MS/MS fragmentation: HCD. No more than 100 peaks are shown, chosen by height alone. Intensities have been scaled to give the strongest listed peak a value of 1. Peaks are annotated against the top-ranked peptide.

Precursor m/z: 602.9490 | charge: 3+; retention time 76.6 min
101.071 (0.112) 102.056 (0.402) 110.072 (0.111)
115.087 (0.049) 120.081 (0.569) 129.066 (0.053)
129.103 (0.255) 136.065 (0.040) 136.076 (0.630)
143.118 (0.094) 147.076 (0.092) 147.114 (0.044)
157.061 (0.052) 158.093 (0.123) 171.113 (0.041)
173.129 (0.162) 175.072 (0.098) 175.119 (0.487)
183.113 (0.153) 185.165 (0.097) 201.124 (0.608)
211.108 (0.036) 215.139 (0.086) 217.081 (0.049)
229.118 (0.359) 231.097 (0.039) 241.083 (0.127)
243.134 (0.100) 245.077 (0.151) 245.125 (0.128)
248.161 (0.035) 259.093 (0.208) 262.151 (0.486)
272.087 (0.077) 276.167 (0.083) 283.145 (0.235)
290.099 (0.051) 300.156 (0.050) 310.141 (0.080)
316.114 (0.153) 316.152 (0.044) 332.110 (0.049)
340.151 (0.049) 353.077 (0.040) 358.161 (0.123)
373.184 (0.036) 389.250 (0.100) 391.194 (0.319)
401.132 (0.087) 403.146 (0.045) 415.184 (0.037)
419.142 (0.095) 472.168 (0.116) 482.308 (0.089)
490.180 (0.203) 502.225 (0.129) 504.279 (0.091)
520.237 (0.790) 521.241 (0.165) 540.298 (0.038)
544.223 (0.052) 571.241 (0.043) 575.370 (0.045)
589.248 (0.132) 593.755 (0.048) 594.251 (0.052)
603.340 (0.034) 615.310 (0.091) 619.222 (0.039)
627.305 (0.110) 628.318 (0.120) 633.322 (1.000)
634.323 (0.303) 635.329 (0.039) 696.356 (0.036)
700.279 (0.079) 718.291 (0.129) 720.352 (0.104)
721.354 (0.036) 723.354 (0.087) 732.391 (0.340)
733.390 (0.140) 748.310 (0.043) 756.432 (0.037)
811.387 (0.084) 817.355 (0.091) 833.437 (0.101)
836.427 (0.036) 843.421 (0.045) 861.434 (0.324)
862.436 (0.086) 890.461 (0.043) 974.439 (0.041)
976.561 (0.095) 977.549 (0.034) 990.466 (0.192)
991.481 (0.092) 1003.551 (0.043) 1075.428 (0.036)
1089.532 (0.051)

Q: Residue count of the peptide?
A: 16 residues in total.

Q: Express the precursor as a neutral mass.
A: That works out to 1805.825 Da: (m/z − 1.00728) × 3.

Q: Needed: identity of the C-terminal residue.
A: Arginine, symbol R.

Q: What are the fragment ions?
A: 633.32 -> y5+, 520.24 -> y4+, 201.12 -> int. VE-CO, 175.12 -> y1+, 262.15 -> y2+, 102.06 -> imm E, 229.12 -> int. VE, 732.39 -> y6+, 861.43 -> y7+, 391.19 -> y3+, 634.32 -> y5+ iso1, 259.09 -> int. EE, 490.18 -> b5+, 521.24 -> y4+ iso1, 316.11 -> int. DEA, 245.08 -> int. DE, 733.39 -> y6+ iso1, 589.25 -> b6+, 502.23 -> y4-H2O+, 718.29 -> b7+, 245.13 -> y2-NH3+, 241.08 -> int. EE-H2O, 158.09 -> y1-NH3+, 358.16 -> int. EVE, 472.17 -> b5-H2O+, 243.13 -> int. IE, 175.07 -> b2+, 419.14 -> b4+, 143.12 -> int. AV-CO, 147.08 -> a2+, 615.31 -> y5-H2O+, 817.36 -> b8+, 401.13 -> b4-H2O+, 862.44 -> y7+ iso1, 215.14 -> int. IE-CO, 700.28 -> b7-H2O+, 272.09 -> b3-H2O+, 157.06 -> b2-H2O+, 290.10 -> b3+, 300.16 -> int. EAV, 340.15 -> int. EVE-H2O, 332.11 -> int. SDE, 217.08 -> int. ES, 403.15 -> int. SDEA, 843.42 -> y7-H2O+, 571.24 -> b6-H2O+, 171.11 -> int. AV, 231.10 -> int. EE-CO, 635.33 -> y5+ iso2, 415.18 -> int. DEAV, 373.18 -> y3-H2O+, 211.11 -> int. VE-H2O

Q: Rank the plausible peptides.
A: SSDEAVEVEEVIEESR
Est. probability: 0.99
Not ruled out: none

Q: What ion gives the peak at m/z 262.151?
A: The signal at m/z 262.151 corresponds to y2+, namely the last 2 residues (SR), charge 1+.

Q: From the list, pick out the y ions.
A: y1, y2, y3, y4, y5, y6 and y7.

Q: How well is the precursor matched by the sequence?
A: Using the theoretical m/z of 602.9462, one obtains an error of +4.7 ppm.

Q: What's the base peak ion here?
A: m/z 633.322 corresponds to y5+, i.e. the last 5 residues (IEESR), charge 1+.